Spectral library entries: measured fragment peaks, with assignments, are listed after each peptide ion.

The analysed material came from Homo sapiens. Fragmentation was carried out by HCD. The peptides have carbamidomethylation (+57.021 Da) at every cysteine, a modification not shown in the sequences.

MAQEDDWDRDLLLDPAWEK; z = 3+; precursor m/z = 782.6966
101.0715 <193> "immonium Q";
104.0534 <284> "immonium M";
110.0718 <70>;
120.0813 <66>;
129.1026 <105> "y1-H2O";
130.0692 <122> "y2-NH3^2+";
130.0865 <98> "y1-NH3";
147.1130 <188> "y1";
159.0919 <196> "immonium W";
175.0903 <372> "a2";
200.1031 <56> "int(AQ)";
201.1236 <99> "int(DL-CO)";
203.0852 <180> "b2";
212.1033 <71>;
214.1188 <91>;
229.1186 <116> "int(DL)";
235.1192 <79>;
246.1815 <57>;
258.1094 <64> "int(QE)";
258.1453 <82> "y2-H2O";
260.1976 <46>;
276.1559 <113> "y2";
331.1438 <96> "b3";
355.1780 <52> "int(PAW)";
359.1722 <45>;
462.2352 <187> "y3";
484.2195 <98> "int(PAWE)";
488.3082 <52>;
522.8086 <129>;
533.2733 <43> "y4";
542.1390 <63>;
544.1378 <42>;
587.3769 <73>;
630.3252 <999> "y5";
631.7411 <54> "b10^2+";
686.4451 <63>;
709.3326 <78>;
710.3380 <98>;
745.3516 <135> "y6";
748.8376 <62>;
828.9231 <71> "y13^2+";
833.5146 <69>;
858.4369 <128> "y7";
879.4474 <49>;
886.4374 <48> "y14^2+";
894.4063 <74>;
943.9499 <100> "y15^2+";
947.5587 <50>;
971.5229 <58> "y8";
1008.4720 <157> "y16^2+";
1027.5206 <43>;
1043.3708 <46>;
1044.6104 <152>;
1063.9897 <99> "y17-NH3^2+";
1072.5045 <76> "y17^2+";
1108.0195 <98> "y18^2+";
1142.5490 <56>;
1156.4558 <49>;
1237.5471 <70>;
1257.5817 <65>;
1386.6205 <112>;
1497.6558 <60>;
1514.6801 <84>;
1585.7159 <75>
Conf.: 99%

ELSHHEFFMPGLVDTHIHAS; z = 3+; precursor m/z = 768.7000
110.0715 <777> "immonium H";
120.0809 <999> "immonium F";
155.0814 <816> "int(PG)";
209.1029 <298> "int(HA)";
215.1389 <154> "a2";
240.1707 <207>;
251.1499 <239> "int(HI)";
267.1082 <130> "int(HE)";
268.1651 <509> "int(PGL)";
314.1455 <566> "y3";
339.2381 <199>;
352.1961 <135> "int(THI)";
354.1408 <287> "int(DTH)";
358.1616 <223> "b6-H2O^2+";
367.2333 <135> "int(PGLV)";
396.1660 <161> "int(HEF-H2O)";
414.1792 <124> "int(HEF)";
417.6985 <284>;
426.7041 <176>;
431.6959 <493> "b7-H2O^2+";
440.6999 <523> "b7^2+";
449.2136 <180> "b4-H2O";
453.2091 <169> "int(VDTH)";
467.2230 <374> "b4";
471.7626 <194>;
482.2656 <183>;
485.7602 <232>;
491.2393 <232>;
500.2367 <411>;
505.2316 <245> "b8-H2O^2+";
514.2351 <645> "b8^2+";
558.2772 <172>;
560.2919 <153>;
564.2882 <133> "y5";
566.2936 <263>;
573.8000 <306> "y11^2+";
576.2865 <186> "a5";
579.7557 <231> "b9^2+";
586.2748 <290> "b5-H2O";
604.2831 <466> "b5";
665.3332 <362> "y6";
675.3226 <192>;
702.3597 <126>;
703.3575 <153>;
715.3173 <483> "b6-H2O";
720.3680 <358>;
733.3250 <273> "b6";
780.3621 <398> "y7";
833.4507 <384>;
834.4402 <158>;
862.3873 <419> "b7-H2O";
873.4572 <138>;
879.4316 <295> "y8";
880.3970 <650> "b7";
970.5021 <294>;
981.4624 <132>;
999.4658 <190> "a8";
1009.4466 <427> "b8-H2O";
1027.4647 <742> "b8";
1041.5520 <153>;
1049.5437 <178> "y10";
1140.4757 <209>;
1146.5896 <496> "y11";
1158.5057 <420> "b9"
Conf.: 99%